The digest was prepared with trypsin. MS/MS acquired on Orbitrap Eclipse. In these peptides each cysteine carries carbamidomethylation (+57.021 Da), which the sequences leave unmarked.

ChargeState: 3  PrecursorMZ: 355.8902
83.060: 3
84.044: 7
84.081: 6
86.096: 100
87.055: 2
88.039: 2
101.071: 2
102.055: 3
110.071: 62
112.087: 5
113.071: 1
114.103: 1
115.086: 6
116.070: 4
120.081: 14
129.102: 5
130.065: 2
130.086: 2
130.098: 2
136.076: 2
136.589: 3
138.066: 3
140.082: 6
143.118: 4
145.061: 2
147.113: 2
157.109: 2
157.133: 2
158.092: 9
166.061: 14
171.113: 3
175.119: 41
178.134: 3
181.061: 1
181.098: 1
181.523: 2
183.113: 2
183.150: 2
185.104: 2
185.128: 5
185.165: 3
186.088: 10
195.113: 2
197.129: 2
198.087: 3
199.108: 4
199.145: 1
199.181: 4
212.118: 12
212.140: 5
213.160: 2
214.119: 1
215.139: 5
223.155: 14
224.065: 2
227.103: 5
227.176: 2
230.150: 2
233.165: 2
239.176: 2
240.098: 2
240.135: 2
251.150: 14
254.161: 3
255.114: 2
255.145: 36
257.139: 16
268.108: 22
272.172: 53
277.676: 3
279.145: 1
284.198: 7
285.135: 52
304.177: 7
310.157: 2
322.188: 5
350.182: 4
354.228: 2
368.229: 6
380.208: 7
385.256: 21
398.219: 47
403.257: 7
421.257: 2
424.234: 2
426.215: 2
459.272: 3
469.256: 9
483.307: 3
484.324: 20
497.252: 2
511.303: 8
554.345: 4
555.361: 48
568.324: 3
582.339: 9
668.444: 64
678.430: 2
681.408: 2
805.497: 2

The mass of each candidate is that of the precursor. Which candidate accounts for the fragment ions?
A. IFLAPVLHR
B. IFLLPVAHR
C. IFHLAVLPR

Option C.

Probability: 99%
Peaks accounted for: imm. L/I (86.10), imm. H (110.07), imm. R-NH3 (112.09), imm. F (120.08), y2(2+) (136.59), internal AV-CO (143.12), y1-H2O (157.11), internal LA-CO (157.13), y1-NH3 (158.09), internal AV (171.11), y1 (175.12), internal LA (185.13), internal VL-CO (185.17), internal VL (213.16), internal HL-CO (223.16), a2 (233.17), internal HL (251.15), y2-H2O (254.16), y2-NH3 (255.15), internal FH-CO (257.14), y2 (272.17), internal LAV (284.20), internal FH (285.14), internal HLA (322.19), y3-NH3 (368.23), b3-H2O (380.21), y3 (385.26), b3 (398.22), y7(2+) (403.26), internal HLAV (421.26), internal FHLA (469.26), a4 (483.31), y4 (484.32), b4 (511.30), a5 (554.35), y5 (555.36), b5 (582.34), y6 (668.44), b6 (681.41), y7 (805.50)